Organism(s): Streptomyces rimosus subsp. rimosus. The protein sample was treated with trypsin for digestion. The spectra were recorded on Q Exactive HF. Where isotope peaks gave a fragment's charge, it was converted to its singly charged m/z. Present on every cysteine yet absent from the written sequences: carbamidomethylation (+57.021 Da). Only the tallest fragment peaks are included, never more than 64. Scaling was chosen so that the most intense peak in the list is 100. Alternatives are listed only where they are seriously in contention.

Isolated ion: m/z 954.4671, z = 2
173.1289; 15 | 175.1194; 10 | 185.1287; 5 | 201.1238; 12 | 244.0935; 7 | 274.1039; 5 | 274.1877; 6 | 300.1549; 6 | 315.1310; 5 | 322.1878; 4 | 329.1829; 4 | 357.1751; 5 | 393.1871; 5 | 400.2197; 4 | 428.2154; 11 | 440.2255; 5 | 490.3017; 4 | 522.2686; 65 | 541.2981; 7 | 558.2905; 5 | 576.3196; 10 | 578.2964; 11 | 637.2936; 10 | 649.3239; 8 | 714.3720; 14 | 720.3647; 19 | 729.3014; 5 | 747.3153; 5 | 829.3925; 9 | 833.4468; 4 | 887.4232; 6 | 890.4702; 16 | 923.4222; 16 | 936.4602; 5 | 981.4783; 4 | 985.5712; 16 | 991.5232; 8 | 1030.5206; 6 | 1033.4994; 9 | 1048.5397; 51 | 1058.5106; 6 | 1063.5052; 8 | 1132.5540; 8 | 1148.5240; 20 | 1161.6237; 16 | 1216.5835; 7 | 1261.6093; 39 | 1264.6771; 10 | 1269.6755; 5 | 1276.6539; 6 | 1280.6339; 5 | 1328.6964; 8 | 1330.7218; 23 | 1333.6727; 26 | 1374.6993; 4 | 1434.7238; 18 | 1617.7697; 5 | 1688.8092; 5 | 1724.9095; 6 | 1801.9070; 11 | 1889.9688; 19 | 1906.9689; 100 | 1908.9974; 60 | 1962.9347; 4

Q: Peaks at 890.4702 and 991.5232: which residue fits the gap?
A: Gap 101.0530: threonine (T), residue mass 101.0477.

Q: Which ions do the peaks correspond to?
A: 173.13 a2, 175.12 y1, 201.12 b2, 274.10 int(SDA), 329.18 int(IGTG), 578.30 y6, 649.32 y7, 720.36 y8, 729.30 b8-H2O, 747.32 b8, 833.45 y9, 890.47 y10, 991.52 y11, 1030.52 y12-H2O, 1048.54 y12, 1161.62 y13, 1276.65 y14, 1333.67 y15, 1434.72 y16

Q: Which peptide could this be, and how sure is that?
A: SLSDATGDIGTGIAASATSGR
Match probability: 99%

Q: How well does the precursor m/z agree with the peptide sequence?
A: theoretical_mz=954.4689; error=-1.9 ppm.

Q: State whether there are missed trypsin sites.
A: No.